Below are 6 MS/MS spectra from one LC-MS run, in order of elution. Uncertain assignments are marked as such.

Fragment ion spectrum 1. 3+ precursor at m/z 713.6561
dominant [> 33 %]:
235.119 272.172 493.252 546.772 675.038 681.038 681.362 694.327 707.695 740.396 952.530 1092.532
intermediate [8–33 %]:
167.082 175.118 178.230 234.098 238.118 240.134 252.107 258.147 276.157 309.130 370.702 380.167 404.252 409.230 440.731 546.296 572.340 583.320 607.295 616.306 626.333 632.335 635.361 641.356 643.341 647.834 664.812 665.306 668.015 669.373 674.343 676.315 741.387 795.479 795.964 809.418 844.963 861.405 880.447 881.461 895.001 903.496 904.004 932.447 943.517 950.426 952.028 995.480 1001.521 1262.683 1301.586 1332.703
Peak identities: 1092.532 is y(10)-H3PO4 | 740.396 is y(6) | 272.172 is y(2) | 546.772 is y(10)-H3PO4(2+) | 493.252 is b(6) | 694.327 is b(8) | 370.702 is y(6)(2+) | 643.341 is y(5) | 880.447 is y(8)-H3PO4 | 380.167 is b(5) | 409.230 is y(3) | 607.295 is b(7) | 175.118 is y(1) | 440.731 is y(8)-H3PO4(2+) | 995.480 is y(9)-H3PO4 | 676.315 is b(8)-H2O | 809.418 is y(7)-H3PO4 | 252.107 is b(3) | 234.098 is b(3)-H2O | 309.130 is b(4) | 1301.586 is b(15)-H3PO4
Shortlist: {"GGHGAINSPSAPDAS(+79.97)PPHHPR": 0.99}
Explained intensity: 37%
Protein: non-specific serine/threonine protein kinase (Lmtk3, A0A3B2WCD2)
Protein's organism: Mus musculus

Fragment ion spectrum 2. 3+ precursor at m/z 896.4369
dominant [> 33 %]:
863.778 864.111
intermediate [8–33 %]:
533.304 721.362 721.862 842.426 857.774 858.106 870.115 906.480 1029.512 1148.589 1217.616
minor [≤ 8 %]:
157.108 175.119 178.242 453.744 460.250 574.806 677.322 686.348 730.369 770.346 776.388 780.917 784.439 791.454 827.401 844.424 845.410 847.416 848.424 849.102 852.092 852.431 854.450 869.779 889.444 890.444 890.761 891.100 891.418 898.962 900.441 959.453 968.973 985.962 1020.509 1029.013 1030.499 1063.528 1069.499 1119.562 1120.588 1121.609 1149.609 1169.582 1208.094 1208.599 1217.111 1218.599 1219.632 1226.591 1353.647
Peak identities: 864.111 is precursor-H3PO4(3+) 13C | 863.778 is precursor-H3PO4(3+) | 533.304 is y(5) | 906.480 is b(8) | 842.426 is y(16)-H3PO4(2+) | 1029.512 is b(19)-H3PO4(2+) 13C | 721.862 is y(14)-H3PO4(2+) 13C | 721.362 is y(14)-H3PO4(2+) | 1217.616 is y(23)-H3PO4(2+) 13C | 1148.589 is b(10) | 453.744 is b(8)(2+) | 175.119 is y(1) | 1030.499 is y(10)-H3PO4 | 1029.013 is b(19)-H3PO4(2+) | 1217.111 is y(23)-H3PO4(2+) | 776.388 is y(7) | 891.100 is precursor-NH3(3+) 13C | 891.418 is y(16)(2+) | 574.806 is b(10)(2+) | 1208.599 is b(23)-H3PO4(2+) 13C | 157.108 is y(1)-H2O | 1219.632 is b(11) | 845.410 is y(8)-H3PO4 | 890.444 is precursor-H2O(3+) | 791.454 is b(7) | 890.761 is precursor-NH3(3+) | 959.453 is y(9)-H3PO4 | 1069.499 is b(19)-NH3(2+) | 889.444 is b(8)-NH3 | 1208.094 is b(23)-H3PO4(2+) | 770.346 is y(14)(2+)
Shortlist: {"RPVVTTHDLEAPSRANS(+79.97)QDSLASR": 0.90}
Explained intensity: 70%
Protein: Microtubule-associated protein 1S (Map1s, Q8C052)
Protein's organism: Mus musculus

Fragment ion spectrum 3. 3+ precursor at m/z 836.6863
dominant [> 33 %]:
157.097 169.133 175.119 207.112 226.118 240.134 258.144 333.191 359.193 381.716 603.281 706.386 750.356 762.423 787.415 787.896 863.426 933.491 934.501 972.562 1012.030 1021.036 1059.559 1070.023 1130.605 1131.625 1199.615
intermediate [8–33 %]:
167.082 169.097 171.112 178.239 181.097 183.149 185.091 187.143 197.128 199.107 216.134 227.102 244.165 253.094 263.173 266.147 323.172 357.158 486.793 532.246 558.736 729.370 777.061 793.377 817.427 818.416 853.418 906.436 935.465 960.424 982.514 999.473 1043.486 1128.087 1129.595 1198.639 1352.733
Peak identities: 762.423 is y(7) | 381.716 is y(7)(2+) | 972.562 is y(9) | 175.119 is y(1) | 333.191 is y(6)(2+) | 253.094 is b(2) | 486.793 is y(9)(2+)
Shortlist: {"HDYVEDS(+79.97)SEGGLS(+79.97)PLPPQPPAR": 0.25, "HDYVEDSS(+79.97)EGGLS(+79.97)PLPPQPPAR": 0.15}
The site of the modification is ambiguous.

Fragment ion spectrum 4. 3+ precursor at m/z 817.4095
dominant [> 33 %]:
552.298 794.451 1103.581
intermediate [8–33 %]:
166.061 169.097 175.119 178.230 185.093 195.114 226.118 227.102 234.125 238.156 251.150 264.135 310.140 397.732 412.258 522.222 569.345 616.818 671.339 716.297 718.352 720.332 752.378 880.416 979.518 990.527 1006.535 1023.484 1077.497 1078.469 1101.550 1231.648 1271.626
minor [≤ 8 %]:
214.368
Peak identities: 552.298 is y(10)(2+) | 794.451 is y(7) | 1103.581 is y(10) | 1006.535 is y(9) | 569.345 is y(5) | 226.118 is b(3) | 175.119 is y(1) | 310.140 is internal-PPD | 397.732 is y(7)(2+) | 169.097 is internal-AP | 195.114 is internal-PP | 185.093 is internal-PS
Shortlist: {"GAPAPSPPTS(+79.97)PPPLPPDPQPSPLR": 0.45, "GAPAPS(+79.97)PPTSPPPLPPDPQPSPLR": 0.35, "GAPAPSPPT(+79.97)SPPPLPPDPQPSPLR": 0.05}
The site of the modification is ambiguous.
Protein: IQ motif and SEC7 domain-containing protein 3 (Iqsec3, Q3TES0)
Protein's organism: Mus musculus

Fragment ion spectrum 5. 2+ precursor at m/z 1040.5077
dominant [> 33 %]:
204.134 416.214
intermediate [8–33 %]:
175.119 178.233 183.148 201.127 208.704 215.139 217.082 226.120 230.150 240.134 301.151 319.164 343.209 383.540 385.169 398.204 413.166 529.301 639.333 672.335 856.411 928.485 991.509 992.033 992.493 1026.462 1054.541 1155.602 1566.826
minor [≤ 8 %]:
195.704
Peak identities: 416.214 is y(4) | 204.134 is y(2) | 1054.541 is y(10) | 398.204 is y(4)-H2O | 928.485 is b(8)-H3PO4 | 240.134 is b(2)-NH3 | 1566.826 is b(14)-H3PO4 | 991.509 is precursor-H3PO4(2+) | 1026.462 is b(8) | 529.301 is y(5) | 639.333 is internal-PEGELL | 413.166 is internal-PEGE | 319.164 is y(3) | 301.151 is y(3)-H2O
Shortlist: {"KQFS(+79.97)LENVPEGELLPDGK": 0.90}
Explained intensity: 62%
Protein: NEDD4-binding protein 1 (N4bp1, Q6A037)
Protein's organism: Mus musculus

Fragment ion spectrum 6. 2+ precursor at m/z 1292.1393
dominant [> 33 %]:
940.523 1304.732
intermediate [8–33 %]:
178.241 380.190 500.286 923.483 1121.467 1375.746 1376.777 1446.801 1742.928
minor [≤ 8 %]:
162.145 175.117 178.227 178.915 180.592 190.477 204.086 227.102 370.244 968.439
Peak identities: 940.523 is y(8) | 1304.732 is y(12) | 1375.746 is y(13) | 1742.928 is y(17) | 1446.801 is y(14) | 500.286 is y(4) | 923.483 is y(8)-NH3 | 968.439 is b(10)-H3PO4 | 227.102 is internal-PE | 175.117 is y(1)
Shortlist: {"SVATGPM(+15.99)T(+79.97)PQAAAPPAVPPVFPEVR": 0.40, "S(+79.97)VATGPM(+15.99)TPQAAAPPAVPPVFPEVR": 0.35, "SVAT(+79.97)GPM(+15.99)TPQAAAPPAVPPVFPEVR": 0.15}
The site of the modification is ambiguous.
Protein: G protein-regulated inducer of neurite outgrowth 1 (Gprin1, Q3UNH4)
Protein's organism: Mus musculus

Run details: The sample derives from Mus musculus. Recorded for this sample: strain: C57; material: sensorimotor cortex homogenate; treatment: alpha-synuclein preformed fibrils; time: 3 months post-injection; extract: phosphopeptide enrichment (PolyMAC). Digestion protease: trypsin. Peptides were fragmented with HCD and the spectra were recorded on Orbitrap Fusion Lumos.